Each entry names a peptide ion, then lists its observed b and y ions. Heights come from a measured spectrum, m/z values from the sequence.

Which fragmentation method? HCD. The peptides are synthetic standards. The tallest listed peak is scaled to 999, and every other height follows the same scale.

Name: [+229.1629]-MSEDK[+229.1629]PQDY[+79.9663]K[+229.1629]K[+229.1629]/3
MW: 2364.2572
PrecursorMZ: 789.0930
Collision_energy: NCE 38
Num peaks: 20
361.211 300 b1
376.276 230 y1
448.243 90 b2
488.785 250 y3++
525.289 310 b5++
546.299 50 y4++
573.815 30 b6++
577.285 110 b3
637.844 50 b7++
658.854 220 y6++
692.312 999 b4
695.358 340 b8++
733.534 70 y2
837.483 340 y7++
894.997 40 y8++
976.563 170 y3
1003.034 60 y10++
1049.570 130 b5
1316.702 80 y6
1389.708 70 b8

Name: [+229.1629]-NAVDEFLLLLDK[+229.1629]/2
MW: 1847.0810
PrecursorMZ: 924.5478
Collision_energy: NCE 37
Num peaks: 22
344.213 320 b1
376.276 999 y1
415.250 430 b2
491.303 280 y2
514.319 290 b3
604.387 310 y3
629.346 629 b4
717.471 290 y4
758.388 380 b5
830.555 230 y5
905.457 430 b6
943.639 130 y6
1018.541 450 b7
1090.707 90 y7
1131.625 350 b8
1219.750 140 y8
1244.709 170 b9
1334.777 110 y9
1357.793 40 b10
1433.845 50 y10
1472.820 100 b11
1504.882 40 y11

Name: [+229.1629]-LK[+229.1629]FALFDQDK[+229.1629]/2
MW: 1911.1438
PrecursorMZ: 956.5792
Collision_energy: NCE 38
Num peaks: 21
343.254 140 b1
376.276 999 y1
491.303 100 y2
619.361 500 y3
647.402 120 b7++
700.512 320 b2
711.431 20 b8++
734.388 120 y4
768.945 90 b9++
785.456 110 y9++
847.581 190 b3
881.457 130 y5
918.618 230 b4
994.541 90 y6
1031.702 140 b5
1065.578 90 y7
1178.770 70 b6
1212.646 70 y8
1293.797 270 b7
1536.883 140 b9
1569.904 30 y9

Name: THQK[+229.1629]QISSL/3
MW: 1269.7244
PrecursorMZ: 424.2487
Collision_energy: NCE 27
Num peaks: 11
110.071 50 immonium H
132.102 430 y1
219.134 440 y2
239.114 310 b2
306.166 60 y3
362.719 250 b4++
367.172 70 b3
426.748 999 b5++
483.290 689 b6++
526.806 350 b7++
570.322 270 b8++

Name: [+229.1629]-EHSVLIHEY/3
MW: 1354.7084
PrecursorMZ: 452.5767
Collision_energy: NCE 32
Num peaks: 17
182.081 579 y1
248.639 859 b2++
292.156 679 b3++
341.690 729 b4++
359.213 769 b1
398.232 909 b5++
448.183 799 y3
454.774 130 b6++
496.272 859 b2
523.303 130 b7++
561.267 270 y4
583.304 500 b3
674.351 360 y5
682.372 609 b4
773.419 140 y6
795.456 999 b5
908.540 799 b6

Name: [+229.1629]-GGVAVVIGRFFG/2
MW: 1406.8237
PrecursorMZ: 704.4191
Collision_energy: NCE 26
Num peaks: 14
443.282 559 b3
514.319 210 b4
519.835 999 b9++
583.299 280 y5
593.369 290 b10++
613.387 629 b5
666.903 849 b11++
696.383 290 y6
712.456 989 b6
795.451 549 y7
825.540 589 b7
882.561 230 b8
894.520 559 y8
965.557 729 y9

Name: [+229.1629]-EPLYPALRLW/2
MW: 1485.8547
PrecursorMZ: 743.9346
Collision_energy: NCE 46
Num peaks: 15
205.097 170 y1
318.181 110 y2
359.213 999 b1
456.266 440 b2
474.282 80 y3
569.350 829 b3
587.366 60 y4
658.404 60 y5
732.413 869 b4
755.456 280 y6
900.503 150 b6
918.520 90 y7
1013.587 50 b7
1031.604 80 y8
1128.656 380 y9

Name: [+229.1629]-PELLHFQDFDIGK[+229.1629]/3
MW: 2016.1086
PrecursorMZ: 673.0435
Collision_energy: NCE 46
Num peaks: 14
376.276 160 y1
410.250 140 b5++
433.297 529 y2
456.266 989 b2
483.784 10 b6++
546.381 230 y3
547.813 10 b7++
569.350 999 b3
605.327 10 b8++
661.408 80 y4
682.434 729 b4
808.477 40 y5
819.493 50 b5
923.504 30 y6

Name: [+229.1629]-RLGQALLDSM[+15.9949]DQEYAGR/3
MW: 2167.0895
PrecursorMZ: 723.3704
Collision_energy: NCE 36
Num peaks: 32
175.119 170 y1
193.639 30 b1++
232.140 60 y2
278.692 20 b3++
298.145 10 y5++
303.178 80 y3
342.721 80 b4++
378.240 220 b5++
386.271 30 b1
434.782 360 b6++
466.241 180 y4
491.324 190 b7++
548.837 849 b8++
556.377 20 b3
592.353 150 b9++
595.283 130 y5
665.871 30 b10++
684.435 50 b4
723.385 999 b11++
755.473 130 b5
787.414 20 b12++
838.369 220 y7
851.935 40 b13++
868.557 150 b6
981.641 40 b7
985.404 20 y8
997.496 30 b16++
1072.436 60 y9
1096.668 110 b8
1183.700 30 b9
1187.463 60 y10
1300.547 20 y11

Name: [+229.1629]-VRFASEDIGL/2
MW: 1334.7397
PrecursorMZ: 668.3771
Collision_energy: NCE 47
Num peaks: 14
132.102 460 y1
189.123 270 y2
329.239 220 b1
395.742 100 b5++
417.234 10 y4
460.264 330 b6++
485.340 100 b2
517.777 999 b7++
602.830 10 b9++
632.408 20 b3
703.445 20 b4
790.477 30 b5
919.520 90 b6
1034.547 250 b7